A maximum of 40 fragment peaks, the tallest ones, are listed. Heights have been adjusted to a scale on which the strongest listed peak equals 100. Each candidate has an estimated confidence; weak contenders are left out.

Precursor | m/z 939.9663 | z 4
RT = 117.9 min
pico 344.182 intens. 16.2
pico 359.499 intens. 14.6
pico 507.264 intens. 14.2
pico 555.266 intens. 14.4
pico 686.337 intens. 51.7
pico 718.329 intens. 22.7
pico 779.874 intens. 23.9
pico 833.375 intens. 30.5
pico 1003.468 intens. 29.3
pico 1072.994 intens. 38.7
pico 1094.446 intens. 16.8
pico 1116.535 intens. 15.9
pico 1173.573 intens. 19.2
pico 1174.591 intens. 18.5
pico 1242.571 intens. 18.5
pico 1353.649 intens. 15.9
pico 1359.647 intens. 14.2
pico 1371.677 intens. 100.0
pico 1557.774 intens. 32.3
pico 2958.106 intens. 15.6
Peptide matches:
* IETAAMDGTLRETLVQDNIQWPTGLAVDYHNER: fairly high, 90%
Mods: none
Formula: C162H254N46O55S
Cleavages seen: 8 of 32
Protein: Prolow-density lipoprotein receptor-related protein 1 (Lrp1, Q91ZX7)
Taxon: Mus musculus
Precursor neutral mass: 3755.836 Da
Residues whose order the peaks leave open: I1-T3, A4-L10, R11-Q20, P22-T23, L25-D28, H30-R33
Peak labels: {"344.182": "b3", "555.266": "y4", "686.337": "y12++", "718.329": "y5", "1003.468": "b10", "1116.535": "y9", "1173.573": "y10", "1353.649": "y12-H2O", "1371.677": "y12", "1557.774": "y13"}

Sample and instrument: This sample is of Mus musculus origin. The protease used was trypsin. Run on Orbitrap Exploris 480, fragmented with HCD.